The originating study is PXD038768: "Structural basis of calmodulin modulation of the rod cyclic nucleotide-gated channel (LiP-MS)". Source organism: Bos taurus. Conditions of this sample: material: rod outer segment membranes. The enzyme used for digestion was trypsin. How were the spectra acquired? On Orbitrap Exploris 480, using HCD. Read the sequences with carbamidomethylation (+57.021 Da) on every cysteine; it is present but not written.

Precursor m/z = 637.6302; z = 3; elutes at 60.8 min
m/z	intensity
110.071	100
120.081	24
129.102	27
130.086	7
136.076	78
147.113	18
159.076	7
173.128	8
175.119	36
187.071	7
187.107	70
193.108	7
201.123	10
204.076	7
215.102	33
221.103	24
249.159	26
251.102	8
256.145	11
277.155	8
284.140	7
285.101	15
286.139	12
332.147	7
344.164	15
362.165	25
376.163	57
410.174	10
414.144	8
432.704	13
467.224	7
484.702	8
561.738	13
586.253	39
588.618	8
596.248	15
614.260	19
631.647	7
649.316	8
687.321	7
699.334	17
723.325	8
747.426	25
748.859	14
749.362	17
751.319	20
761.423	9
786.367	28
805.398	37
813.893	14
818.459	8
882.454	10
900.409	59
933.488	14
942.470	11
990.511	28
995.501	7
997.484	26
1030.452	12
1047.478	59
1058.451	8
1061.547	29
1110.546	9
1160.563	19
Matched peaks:
y1 +R: 175.12
y4 +CNH: 586.25
y5 +I: 699.33
y6 +S: 786.37
y7 +N: 900.41
y8 +F: 1047.48
y9 +L: 1160.56
y10++ +H: 649.32
y13++ +ESL: 813.89
y14+++ +H: 588.62
b2 +M[+15.9949]H: 285.10
b3 +E: 414.14
b5 +SL: 614.26
b6 +H: 751.32
b6++: 376.16
b7++ +L: 432.70
y8-NH3: 1030.45
b2-CH4SO: 221.10
b5-H2O: 596.25
b6-CH4SO: 687.32
a6: 723.33
SL-CO internal: 173.13
SL internal: 201.12
HESL internal: 467.22
imm. H: 110.07
imm. F: 120.08
Proposed sequence: M[+15.9949]HESLHLFNSICNHR - 99%
PTMs: oxidation on M1
Elemental formula: C80H123N27O24S2
Monoisotopic mass: 1909.8676 Da
Matched intensity: 49%
Bond coverage: 11 of 14
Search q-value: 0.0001
Taxon: Bos taurus
Measured neutral mass: 1909.869 Da
Likely co-fragmented peptide: DVAGDASESALLK (2+, m/z 638.33): y1 147.11, b2 215.10, b3 286.14, y7 747.43, y8 818.46, y9 933.49, y10 990.51, y11 1061.55